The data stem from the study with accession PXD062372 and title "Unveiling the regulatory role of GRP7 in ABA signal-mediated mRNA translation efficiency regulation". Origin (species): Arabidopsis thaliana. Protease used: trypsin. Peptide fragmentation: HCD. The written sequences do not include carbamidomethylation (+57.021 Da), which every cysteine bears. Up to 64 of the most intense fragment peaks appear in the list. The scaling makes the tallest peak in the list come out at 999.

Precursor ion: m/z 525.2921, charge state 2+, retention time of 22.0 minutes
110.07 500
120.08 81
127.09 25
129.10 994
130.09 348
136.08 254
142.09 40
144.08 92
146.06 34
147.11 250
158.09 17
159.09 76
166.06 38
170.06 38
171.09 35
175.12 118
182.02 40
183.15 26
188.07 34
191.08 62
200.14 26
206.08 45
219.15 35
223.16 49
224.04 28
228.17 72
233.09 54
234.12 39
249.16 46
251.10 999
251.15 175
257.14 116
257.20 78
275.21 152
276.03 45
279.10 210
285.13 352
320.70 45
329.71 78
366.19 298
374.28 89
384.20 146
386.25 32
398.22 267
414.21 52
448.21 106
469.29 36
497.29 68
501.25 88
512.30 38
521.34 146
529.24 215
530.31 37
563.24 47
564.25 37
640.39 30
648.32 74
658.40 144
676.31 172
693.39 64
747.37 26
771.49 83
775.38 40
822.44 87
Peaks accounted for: y(1) +K 147.11, y(2) +K 275.21, y(3) +V 374.28, y(4) +F 521.34, y(5) +H 658.40, y(5)(2+) 329.71, y(6) +L 771.49, y(6)(2+) 386.25, b(2) +DY 279.10, b(4) +LH 529.24, b(5) +F 676.31, b(6) +V 775.38, y(1)-H2O 129.10, y(1)-NH3 130.09, y(2)-H2O 257.20, a(2) 251.10, a(4) 501.25, a(5) 648.32, VK internal 228.17, HF-CO internal 257.14, HF internal 285.13, HFV internal 384.20, LHF internal 398.22, YLH internal 414.21, LHFV internal 497.29, HFVK internal 512.30, imm(H) 110.07, imm(F) 120.08, imm(Y) 136.08
Candidates, best first:
#1 DYLHFVKK	very high
Modifications: none
Explained intensity: 75%
Backbone bonds with an ion: 6 of 7
Stretches of unproven order: D1-Y2